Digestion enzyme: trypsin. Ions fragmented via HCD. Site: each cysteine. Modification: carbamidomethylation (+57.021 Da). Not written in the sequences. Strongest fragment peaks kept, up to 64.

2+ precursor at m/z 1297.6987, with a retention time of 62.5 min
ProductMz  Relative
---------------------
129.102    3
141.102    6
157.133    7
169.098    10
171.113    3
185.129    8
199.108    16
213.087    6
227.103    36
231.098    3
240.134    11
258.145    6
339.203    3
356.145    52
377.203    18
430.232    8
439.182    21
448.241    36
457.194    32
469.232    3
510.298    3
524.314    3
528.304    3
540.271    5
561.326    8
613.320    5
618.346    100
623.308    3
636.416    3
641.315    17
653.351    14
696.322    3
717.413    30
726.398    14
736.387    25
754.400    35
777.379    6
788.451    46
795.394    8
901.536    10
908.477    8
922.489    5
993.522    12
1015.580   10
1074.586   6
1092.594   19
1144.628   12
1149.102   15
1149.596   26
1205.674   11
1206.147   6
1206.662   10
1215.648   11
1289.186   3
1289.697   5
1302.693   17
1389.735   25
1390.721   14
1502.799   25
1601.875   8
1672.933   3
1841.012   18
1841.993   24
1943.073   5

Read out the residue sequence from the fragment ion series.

For precursor m/z 1297.6987 and charge 2+: neutral mass 2593.383 Da.

y series | from C-terminus | start H2O + H+ (19.018):
y? 377.203: +358.185 = an unassigned stretch
y? 448.241: +71.038 = A
y? 561.326: +113.085 = L/I
y? 618.346: +57.020 = G
y? 717.413: +99.067 = V
y? 788.451: +71.038 = A
y? 901.536: +113.085 = L/I
y? 1015.580: +114.044 = N
y? 1144.628: +129.048 = E
y? 1215.648: +71.020 = A
y? 1302.693: +87.045 = S
y? 1389.735: +87.042 = S
y? 1502.799: +113.064 = L/I
y? 1601.875: +99.076 = V
y? 1841.012: +239.137 = an unassigned stretch
Last y ion to MH+: 753.38 = an unassigned stretch

The b series is read from the N-terminus and starts from a proton (1.007):
b2 185.129: +184.122 = a gap, perhaps A + L/I
b? 524.314: +339.185 = an unassigned stretch
b? 653.351: +129.037 = E
b? 754.400: +101.049 = T
b? 922.489: +168.089 = a gap, perhaps A + P
b? 993.522: +71.033 = A
b? 1092.594: +99.072 = V
b? 1205.674: +113.080 = L/I

Combined: <184.122><339.185>ET<168.089>AVLSSAENLAVGLA<358.185>. These steps give only the mass of each gap. Read L as L or I.

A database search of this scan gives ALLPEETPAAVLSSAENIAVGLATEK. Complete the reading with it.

Gap 184.122 -> AL (184.121)
Gap 339.185 -> LPE (339.179)
Gap 168.089 -> PA (168.090)
Gap 358.185 -> TEK (358.185)
Calculated mass 2593.385 Da; observed 2593.383 Da.

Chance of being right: 0.99
Annotation:
618.346,y6
356.145,PEE internal
788.451,y8
227.103,PE internal
448.241,y4
754.400,b7
457.194,PEET internal
717.413,y7
1149.596,y23 2+ iso1
1389.735,y14
736.387,b7-H2O
1502.799,y15
1092.594,b11
1841.012,y19
377.203,y3
1302.693,y13
199.108,TP internal
1149.102,y23 2+
653.351,b6
1144.628,y11
993.522,b10
240.134,PAA internal
1205.674,b12
1215.648,y12
1015.580,y10
169.098,PA internal
901.536,y9
185.129,b2
561.326,y5
430.232,y4-H2O
1601.875,y16
157.133,a2
141.102,PA-CO internal
1074.586,b11-H2O
213.087,ET-H2O internal
258.145,y2-H2O
1289.697,prec-NH3 2+ iso1
922.489,b9
469.232,LPEE internal
339.203,PAAV internal
1289.186,prec-NH3 2+
1672.933,y17
129.102,y1-H2O
524.314,b5
231.098,ET internal
171.113,AV internal